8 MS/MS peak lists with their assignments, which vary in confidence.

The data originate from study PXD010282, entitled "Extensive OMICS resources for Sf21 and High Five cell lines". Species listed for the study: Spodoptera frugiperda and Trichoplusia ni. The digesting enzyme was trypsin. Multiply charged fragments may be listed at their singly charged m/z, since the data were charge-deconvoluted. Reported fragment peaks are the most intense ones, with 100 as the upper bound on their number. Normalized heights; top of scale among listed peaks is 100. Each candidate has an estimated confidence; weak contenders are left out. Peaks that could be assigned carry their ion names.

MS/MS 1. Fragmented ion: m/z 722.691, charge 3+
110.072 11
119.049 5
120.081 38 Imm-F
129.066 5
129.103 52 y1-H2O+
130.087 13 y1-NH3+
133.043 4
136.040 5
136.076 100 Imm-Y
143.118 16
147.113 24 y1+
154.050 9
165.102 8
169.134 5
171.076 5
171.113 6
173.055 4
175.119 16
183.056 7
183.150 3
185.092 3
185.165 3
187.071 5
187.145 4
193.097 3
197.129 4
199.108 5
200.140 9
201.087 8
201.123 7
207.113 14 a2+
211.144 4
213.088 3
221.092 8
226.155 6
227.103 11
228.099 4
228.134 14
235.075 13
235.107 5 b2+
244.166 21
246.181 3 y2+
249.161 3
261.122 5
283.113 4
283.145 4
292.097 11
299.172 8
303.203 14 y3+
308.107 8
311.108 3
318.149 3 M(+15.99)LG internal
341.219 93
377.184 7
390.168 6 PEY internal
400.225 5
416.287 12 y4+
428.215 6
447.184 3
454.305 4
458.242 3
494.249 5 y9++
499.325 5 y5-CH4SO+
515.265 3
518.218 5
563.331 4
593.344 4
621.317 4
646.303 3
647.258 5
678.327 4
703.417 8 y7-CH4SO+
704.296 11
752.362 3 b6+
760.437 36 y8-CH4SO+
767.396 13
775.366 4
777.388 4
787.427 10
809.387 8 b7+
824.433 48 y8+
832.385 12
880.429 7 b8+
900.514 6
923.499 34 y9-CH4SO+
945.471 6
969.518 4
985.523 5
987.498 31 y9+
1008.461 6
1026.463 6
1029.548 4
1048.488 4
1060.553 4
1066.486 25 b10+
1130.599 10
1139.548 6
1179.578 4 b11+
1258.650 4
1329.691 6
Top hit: SFKPEYGAEGIYGGFM(+15.99)LGVK
Est. probability: 0.70
Other candidates: SFKPEYGAEGIYGGYMLGVK (0.25)
Different peptides fit this precursor.

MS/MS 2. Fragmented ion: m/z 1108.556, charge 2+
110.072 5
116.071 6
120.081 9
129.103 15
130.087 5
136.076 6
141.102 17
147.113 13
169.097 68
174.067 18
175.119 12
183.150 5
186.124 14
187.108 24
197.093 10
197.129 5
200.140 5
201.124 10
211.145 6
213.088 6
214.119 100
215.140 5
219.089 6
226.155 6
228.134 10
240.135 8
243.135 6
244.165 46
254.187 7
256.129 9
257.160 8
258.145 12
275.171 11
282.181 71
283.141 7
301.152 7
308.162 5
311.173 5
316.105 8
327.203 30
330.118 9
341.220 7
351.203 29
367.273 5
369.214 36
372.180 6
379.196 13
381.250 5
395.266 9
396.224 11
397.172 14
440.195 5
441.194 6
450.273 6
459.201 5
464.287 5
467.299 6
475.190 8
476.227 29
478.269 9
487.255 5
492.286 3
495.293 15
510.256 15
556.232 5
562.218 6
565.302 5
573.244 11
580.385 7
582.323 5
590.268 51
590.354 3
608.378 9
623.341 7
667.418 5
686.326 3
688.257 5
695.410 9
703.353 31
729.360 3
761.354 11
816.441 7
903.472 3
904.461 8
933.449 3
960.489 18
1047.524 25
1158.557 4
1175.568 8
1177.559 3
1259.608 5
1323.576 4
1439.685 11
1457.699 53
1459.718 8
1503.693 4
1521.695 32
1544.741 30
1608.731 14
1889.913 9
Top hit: no reliable match

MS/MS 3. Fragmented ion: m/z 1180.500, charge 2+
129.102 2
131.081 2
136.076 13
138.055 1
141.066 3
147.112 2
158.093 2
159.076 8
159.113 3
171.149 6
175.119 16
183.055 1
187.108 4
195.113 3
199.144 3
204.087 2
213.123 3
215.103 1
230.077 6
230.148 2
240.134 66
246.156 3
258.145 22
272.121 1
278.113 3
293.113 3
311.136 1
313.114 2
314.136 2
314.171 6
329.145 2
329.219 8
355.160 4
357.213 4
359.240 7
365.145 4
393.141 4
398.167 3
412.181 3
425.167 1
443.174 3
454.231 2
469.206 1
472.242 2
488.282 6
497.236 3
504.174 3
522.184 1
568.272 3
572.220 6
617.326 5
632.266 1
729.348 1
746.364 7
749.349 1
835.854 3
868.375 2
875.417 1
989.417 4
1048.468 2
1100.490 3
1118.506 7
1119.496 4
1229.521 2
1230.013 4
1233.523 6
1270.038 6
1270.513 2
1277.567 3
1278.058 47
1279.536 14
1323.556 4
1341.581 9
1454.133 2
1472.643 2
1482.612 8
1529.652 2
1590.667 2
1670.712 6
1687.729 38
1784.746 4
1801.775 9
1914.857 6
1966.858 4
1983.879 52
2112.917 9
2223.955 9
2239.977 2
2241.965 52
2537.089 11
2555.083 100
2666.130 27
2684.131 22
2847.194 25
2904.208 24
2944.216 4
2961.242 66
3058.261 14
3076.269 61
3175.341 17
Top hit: no reliable match

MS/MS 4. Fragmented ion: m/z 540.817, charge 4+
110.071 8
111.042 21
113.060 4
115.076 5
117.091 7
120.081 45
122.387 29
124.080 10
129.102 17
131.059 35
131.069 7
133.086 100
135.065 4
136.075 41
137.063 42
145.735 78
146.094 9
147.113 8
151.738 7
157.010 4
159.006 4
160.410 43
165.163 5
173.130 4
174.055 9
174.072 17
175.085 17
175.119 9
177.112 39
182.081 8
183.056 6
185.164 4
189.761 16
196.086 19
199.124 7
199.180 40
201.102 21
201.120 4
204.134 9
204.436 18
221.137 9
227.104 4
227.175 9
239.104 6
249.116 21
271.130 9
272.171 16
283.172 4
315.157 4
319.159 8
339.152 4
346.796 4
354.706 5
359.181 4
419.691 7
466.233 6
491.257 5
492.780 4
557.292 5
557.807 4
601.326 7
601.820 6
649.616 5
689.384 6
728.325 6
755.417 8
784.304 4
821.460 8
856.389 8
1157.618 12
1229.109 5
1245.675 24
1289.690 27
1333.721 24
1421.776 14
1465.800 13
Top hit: not identified

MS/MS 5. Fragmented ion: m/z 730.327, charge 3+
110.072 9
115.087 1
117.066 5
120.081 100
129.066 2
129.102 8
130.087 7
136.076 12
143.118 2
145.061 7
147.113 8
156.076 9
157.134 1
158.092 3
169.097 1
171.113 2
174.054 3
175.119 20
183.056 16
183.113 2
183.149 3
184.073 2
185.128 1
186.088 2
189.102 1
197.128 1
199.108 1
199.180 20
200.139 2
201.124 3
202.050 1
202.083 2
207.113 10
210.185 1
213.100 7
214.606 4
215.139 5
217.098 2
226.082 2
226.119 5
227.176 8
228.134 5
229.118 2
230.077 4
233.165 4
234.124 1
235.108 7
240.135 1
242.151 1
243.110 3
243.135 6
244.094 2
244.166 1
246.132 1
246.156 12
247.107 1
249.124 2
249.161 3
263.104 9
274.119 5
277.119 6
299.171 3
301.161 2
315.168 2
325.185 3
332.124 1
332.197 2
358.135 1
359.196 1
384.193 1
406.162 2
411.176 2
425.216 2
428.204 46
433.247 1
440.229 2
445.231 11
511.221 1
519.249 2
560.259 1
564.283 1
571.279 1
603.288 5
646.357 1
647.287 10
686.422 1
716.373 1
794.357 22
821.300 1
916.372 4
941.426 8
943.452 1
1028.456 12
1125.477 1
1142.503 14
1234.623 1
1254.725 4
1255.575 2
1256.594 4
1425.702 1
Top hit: unknown

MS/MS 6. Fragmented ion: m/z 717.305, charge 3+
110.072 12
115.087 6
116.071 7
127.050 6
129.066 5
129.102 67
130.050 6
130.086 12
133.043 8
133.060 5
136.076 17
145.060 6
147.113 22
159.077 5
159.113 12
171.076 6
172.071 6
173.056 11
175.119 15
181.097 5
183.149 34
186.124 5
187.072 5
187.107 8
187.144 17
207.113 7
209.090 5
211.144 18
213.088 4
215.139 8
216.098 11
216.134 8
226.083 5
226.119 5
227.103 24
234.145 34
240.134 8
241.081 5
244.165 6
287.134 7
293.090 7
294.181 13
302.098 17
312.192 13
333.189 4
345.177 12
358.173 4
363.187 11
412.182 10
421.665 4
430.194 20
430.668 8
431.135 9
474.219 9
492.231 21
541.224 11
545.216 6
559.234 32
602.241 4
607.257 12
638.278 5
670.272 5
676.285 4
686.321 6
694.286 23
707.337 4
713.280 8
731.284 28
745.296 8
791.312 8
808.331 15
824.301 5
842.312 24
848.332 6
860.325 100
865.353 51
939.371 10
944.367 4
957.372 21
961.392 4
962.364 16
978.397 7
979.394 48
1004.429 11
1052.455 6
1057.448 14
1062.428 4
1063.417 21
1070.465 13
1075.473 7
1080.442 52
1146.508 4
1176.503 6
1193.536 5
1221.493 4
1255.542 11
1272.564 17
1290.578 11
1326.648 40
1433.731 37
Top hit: unknown

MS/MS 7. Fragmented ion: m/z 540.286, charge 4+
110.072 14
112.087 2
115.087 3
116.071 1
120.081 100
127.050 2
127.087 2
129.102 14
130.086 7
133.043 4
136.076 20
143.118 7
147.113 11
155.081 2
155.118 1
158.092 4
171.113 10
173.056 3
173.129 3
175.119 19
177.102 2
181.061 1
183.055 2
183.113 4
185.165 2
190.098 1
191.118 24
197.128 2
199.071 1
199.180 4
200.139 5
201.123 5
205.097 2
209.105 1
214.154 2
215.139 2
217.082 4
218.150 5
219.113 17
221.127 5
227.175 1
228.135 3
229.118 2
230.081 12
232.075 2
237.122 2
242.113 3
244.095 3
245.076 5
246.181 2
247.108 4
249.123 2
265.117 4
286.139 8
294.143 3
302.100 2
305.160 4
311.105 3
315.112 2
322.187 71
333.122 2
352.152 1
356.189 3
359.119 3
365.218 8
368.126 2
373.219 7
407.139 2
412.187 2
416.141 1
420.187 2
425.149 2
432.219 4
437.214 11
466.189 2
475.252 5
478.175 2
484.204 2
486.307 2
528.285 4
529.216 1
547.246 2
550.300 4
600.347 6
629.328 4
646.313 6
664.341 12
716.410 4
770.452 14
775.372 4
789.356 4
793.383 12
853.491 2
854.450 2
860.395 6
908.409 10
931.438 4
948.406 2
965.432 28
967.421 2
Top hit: unknown

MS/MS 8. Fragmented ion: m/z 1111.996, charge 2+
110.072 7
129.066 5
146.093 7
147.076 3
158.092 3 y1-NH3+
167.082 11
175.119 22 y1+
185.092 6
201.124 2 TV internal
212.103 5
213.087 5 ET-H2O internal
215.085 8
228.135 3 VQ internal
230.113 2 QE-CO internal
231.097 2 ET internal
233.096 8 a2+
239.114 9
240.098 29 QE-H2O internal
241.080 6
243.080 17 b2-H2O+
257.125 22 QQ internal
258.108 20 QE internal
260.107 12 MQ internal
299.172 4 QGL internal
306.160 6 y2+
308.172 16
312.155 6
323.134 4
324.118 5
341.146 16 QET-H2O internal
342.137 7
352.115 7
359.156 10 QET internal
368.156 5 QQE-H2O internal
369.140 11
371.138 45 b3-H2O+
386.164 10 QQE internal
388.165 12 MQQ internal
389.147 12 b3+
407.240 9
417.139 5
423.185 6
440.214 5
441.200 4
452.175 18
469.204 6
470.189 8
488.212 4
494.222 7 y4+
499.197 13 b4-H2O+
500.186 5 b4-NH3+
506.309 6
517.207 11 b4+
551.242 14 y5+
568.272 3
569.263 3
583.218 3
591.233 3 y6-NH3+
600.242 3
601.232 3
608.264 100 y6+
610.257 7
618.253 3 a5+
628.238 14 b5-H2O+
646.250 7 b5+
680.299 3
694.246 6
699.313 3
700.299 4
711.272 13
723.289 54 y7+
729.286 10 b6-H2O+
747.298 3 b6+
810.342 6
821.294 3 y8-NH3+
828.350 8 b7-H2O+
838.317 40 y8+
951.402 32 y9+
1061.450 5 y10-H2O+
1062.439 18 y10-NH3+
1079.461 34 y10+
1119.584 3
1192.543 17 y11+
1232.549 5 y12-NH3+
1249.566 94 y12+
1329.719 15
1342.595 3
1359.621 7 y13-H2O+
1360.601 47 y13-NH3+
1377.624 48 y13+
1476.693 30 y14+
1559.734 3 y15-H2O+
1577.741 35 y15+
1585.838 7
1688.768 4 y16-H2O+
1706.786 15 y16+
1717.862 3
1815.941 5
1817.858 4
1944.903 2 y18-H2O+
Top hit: EMQQETVQGLQIDDGGGMMR
Est. probability: 0.98
Other candidates: n/a
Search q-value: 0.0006
Residues whose order the peaks leave open: E1-Q3, G17-M18